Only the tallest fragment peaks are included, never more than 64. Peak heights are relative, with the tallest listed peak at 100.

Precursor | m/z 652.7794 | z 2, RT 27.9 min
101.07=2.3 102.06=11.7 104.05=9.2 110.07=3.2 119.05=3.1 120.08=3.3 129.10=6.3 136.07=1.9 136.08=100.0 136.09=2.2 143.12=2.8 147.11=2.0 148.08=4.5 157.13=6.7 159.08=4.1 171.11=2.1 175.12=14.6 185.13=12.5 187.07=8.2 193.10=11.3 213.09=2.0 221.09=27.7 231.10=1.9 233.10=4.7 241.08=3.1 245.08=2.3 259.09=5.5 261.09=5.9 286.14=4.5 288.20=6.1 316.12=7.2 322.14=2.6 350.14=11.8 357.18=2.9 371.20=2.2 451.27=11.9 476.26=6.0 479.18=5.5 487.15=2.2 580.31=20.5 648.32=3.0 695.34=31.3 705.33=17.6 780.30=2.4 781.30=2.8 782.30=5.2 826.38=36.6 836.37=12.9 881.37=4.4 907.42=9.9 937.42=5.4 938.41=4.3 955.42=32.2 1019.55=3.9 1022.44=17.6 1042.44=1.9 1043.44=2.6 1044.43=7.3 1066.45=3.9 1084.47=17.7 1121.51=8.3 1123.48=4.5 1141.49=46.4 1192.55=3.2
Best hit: YGEEMDEYLR [0.99]
Modified residues: none
Precursor mass error: +4.0 ppm
Matched intensity: 72%
Cleavages seen: 9 of 9
From protein: Cytidyltransferase (C3Y92_20335, A0A4V0YRF5)
Residues: 165-174
Annotation: immonium E = 102.06, immonium M = 104.05, immonium Y = 136.08, GE-CO internal = 159.08, y1 = 175.12, GE internal = 187.07, a2 = 193.10, b2 = 221.09, EE-CO internal = 231.10, EM-CO internal = 233.10, EE-H2O internal = 241.08, DE internal = 245.08, EE internal = 259.09, EM internal = 261.09, y2 = 288.20, GEE internal = 316.12, a3 = 322.14, b3 = 350.14, y3 = 451.27, b4 = 479.18, y4 = 580.31, y5 = 695.34, y6 = 826.38, y7-H2O = 937.42, y7 = 955.42, y8-H2O = 1066.45, y8 = 1084.47, y9-H2O = 1123.48, y9 = 1141.49
Likely also present: IAVDAMGGDFGPR/2 at m/z 653.32, with b2 = 185.13, y4 = 476.26, y6 = 648.32, y7 = 705.33, y8 = 836.37, y9 = 907.42, y10 = 1022.44, y11 = 1121.51, y12 = 1192.55

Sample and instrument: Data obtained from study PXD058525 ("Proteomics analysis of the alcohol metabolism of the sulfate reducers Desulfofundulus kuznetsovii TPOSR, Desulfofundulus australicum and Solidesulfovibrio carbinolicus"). Sample details: material: cells; genotype: wild type; treatment: electron donor: methanol; dose: 20 mM; medium: sulfate basal medium with cobalt and vitamin B12; time: mid-exponential phase. The protease here was trypsin. MS/MS on Orbitrap Exploris 480, fragmentation by HCD.